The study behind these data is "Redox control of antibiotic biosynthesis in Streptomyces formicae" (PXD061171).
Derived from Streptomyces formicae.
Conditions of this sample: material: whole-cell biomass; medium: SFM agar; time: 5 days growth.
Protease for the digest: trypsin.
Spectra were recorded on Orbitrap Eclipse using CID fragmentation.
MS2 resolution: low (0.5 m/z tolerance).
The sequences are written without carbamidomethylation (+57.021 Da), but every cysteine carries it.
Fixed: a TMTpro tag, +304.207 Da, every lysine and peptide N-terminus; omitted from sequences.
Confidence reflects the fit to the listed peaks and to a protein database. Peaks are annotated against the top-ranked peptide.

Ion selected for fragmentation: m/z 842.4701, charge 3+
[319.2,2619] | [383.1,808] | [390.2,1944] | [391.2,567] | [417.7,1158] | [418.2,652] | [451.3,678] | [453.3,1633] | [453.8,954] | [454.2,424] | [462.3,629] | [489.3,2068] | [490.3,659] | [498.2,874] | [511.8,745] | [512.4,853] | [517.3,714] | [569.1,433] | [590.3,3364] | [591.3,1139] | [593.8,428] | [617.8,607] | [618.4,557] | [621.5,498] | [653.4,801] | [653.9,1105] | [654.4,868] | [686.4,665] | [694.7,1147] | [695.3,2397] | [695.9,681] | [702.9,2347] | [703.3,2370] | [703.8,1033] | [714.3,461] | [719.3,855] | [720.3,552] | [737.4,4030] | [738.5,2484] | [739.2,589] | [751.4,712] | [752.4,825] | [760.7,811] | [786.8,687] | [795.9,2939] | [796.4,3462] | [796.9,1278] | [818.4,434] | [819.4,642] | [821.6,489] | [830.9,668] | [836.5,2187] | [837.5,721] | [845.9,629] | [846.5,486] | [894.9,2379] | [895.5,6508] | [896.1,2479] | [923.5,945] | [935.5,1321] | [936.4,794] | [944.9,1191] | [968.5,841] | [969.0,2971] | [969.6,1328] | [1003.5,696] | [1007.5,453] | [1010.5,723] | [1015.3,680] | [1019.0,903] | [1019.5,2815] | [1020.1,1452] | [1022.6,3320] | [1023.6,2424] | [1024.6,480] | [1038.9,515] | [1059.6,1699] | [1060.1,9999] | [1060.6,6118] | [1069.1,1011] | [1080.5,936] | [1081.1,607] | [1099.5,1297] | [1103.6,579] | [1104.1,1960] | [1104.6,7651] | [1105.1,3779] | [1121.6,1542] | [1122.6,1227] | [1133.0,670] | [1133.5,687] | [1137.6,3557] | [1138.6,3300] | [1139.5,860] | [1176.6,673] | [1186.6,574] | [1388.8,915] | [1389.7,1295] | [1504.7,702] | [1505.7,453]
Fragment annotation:
b19(2+)	1104.6
b15(2+)	895.5
y7	737.4
b8	1137.6
b13(2+)	796.4
y6	590.3
b7	1022.6
b17(2+)	1019.5
y3	319.2
y7 M+1	738.5
b7 M+1	1023.6
y14(2+)	695.3
b11(2+)	702.9
y5	489.3
y4	390.2
b18-H2O(2+)	1059.6
y11	1121.6
y9	935.5
y11 M+1	1122.6
y6 M+1	591.3
b6	923.5
y14	1388.8
y7-H2O	719.3
b16(2+)	968.5
y15(2+)	752.4
b12(2+)	760.7
y9 M+1	936.4
b2	517.3
y5 M+1	490.3
y8-NH3	819.4
y11-H2O	1103.6
y4 M+1	391.2
y8-H2O	818.4
Peptide call: VISFTAVDPAVDAVVFTVAGSR - 99%
Mods: only the fixed ones; Formula: C109[13C]7H186N26[15N]2O34; Monoisotopic mass: 2524.3862 Da; Mass error: +0.9 ppm; Explained intensity: 45%; Backbone bonds with an ion: 12 of 21; From protein: DNA topoisomerase (ATP-hydrolyzing) (KY5_5972c, A0A291QGQ2); Residues: 708-729; Taxon: Streptomyces formicae; Neutral mass: 2524.388 Da; Order not fixed by the main ion series: V1-I2, S3-A6, P9-V11, G20-R22